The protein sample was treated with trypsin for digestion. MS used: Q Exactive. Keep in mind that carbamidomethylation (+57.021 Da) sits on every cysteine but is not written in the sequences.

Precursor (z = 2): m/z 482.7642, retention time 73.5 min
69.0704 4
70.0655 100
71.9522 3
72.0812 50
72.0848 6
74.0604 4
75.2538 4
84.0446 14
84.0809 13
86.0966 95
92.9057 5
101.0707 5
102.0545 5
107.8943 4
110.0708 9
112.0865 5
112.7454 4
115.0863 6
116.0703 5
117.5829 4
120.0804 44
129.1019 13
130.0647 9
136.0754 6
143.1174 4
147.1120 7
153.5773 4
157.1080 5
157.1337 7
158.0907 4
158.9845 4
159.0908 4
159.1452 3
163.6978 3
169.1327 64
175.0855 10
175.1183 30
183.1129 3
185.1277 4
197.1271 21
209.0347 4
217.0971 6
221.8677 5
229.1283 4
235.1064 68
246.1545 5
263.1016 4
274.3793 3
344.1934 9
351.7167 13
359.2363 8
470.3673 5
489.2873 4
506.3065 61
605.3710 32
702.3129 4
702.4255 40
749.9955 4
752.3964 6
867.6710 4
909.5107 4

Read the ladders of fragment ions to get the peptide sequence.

Since the precursor at m/z 482.7642 has charge 2+, its neutral mass is 963.514 Da.

Beginning at water plus a proton (19.018), read the y ions from the C-terminus:
y1 175.1183: +156.1005 = R
y2 246.1545: +71.0362 = A
y3 359.2363: +113.0818 = L/I
y4 506.3065: +147.0702 = F
y5 605.3710: +99.0645 = V
y6 702.4255: +97.0545 = P
Mass difference, last y ion to MH+: 262.10 = maybe D + F, or M + M; order not shown

Partial sequence: [262.10]PVFLAR. L stands for leucine or isoleucine, which have the same mass.

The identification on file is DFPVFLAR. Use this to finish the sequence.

DF accounts for the 262.10 gap (calc. 262.095).
Calculated mass 963.518 Da; observed 963.514 Da.

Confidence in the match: very high
Peak labels:
mz,ion
70.0655,imm. P
86.0966,imm. L/I
235.1064,a2
169.1327,int. PV-CO
506.3065,y4
72.0812,imm. V
120.0804,imm. F
702.4255,y6
605.3710,y5
175.1183,y1
197.1271,int. PV
351.7167,y6²⁺
344.1934,int. FPV
359.2363,y3
157.1337,int. LA-CO
246.1545,y2
112.0865,imm. R-NH3
157.1080,y1-H2O
263.1016,b2
185.1277,int. LA
158.0907,y1-NH3
229.1283,y2-NH3